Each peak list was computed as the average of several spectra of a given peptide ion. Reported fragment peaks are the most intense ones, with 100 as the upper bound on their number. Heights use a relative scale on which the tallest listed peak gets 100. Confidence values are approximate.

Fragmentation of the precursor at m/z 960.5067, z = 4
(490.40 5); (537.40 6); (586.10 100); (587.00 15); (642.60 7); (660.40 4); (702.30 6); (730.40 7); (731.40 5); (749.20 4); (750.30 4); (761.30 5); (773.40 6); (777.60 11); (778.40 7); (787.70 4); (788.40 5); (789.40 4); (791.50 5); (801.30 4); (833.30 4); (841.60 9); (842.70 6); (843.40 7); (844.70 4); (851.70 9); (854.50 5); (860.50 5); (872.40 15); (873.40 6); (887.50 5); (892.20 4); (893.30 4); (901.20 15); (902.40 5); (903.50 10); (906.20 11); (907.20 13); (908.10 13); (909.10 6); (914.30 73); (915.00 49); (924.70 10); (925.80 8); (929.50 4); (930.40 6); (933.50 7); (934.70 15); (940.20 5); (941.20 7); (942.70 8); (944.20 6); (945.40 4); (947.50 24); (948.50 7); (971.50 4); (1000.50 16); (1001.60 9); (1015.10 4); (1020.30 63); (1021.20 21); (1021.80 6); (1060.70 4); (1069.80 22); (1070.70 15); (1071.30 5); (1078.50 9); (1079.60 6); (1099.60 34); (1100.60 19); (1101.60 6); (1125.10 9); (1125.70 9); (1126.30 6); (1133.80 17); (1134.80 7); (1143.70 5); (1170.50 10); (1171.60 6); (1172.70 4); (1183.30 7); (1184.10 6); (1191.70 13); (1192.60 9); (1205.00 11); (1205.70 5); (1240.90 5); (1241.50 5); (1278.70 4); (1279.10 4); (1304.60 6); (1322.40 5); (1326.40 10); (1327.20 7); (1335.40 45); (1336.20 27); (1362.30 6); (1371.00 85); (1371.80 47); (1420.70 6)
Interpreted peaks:
490.40 y4
791.50 y7 +EGD
1170.50 y11
586.10 y11^2
777.60 y15^2
841.60 y16^2 +Q
906.20 y17^2 +E
1020.30 y19^2 +ID
1069.80 y20^2 +V
1133.80 y21^2 +Q
1183.30 y22^2 +V
1371.00 y25^2 +PYD
914.30 y25^3
947.50 y26^3 +V
1205.00 y34^3
887.50 b9
1000.50 b10 +I
1099.60 b11 +V
851.70 b16^2
901.20 b17^2 +V
1015.10 b19^2 +ID
1278.70 b24^2
1335.40 b25^2 +L
773.40 y7-18
1326.40 b25-18^2
1001.60 b10 13C
1100.60 b11 13C
1171.60 y11 13C
Putative IDs: {"VKPGYLGTAIVPYDVQVIDEQGNVLPPGKEGDMALR": "99%"}
Modifications: none; Bonds covered: 15 of 35; Taxon: Rattus norvegicus; Order not fixed by the main ion series: V1-K2, P3-A9, P12-D14, I18-D19, G22-V24, P26-K29, E30-D32, M33-R36

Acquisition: The sample is from Rattus norvegicus. Fragmentation method: CID. Low-resolution MS/MS; allow 0.5 m/z on fragment masses.